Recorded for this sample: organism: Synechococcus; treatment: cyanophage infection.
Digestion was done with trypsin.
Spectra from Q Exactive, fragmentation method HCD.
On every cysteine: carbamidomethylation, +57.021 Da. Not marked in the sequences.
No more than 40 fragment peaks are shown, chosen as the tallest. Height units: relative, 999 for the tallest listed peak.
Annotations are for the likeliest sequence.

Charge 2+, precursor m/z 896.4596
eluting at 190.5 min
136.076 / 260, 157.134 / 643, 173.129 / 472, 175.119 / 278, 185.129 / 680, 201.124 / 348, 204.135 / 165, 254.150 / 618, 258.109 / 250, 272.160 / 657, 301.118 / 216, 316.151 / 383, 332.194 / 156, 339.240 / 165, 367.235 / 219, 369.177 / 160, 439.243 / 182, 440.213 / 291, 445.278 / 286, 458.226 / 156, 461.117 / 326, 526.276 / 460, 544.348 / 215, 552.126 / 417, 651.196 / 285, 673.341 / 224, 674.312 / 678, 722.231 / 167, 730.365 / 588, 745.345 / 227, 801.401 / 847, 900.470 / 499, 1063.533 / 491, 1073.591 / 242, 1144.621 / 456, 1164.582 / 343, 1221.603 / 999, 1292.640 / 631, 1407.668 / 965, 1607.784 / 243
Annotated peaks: no assignments
Top candidate: no confident match
Precursor neutral mass: 1790.905 Da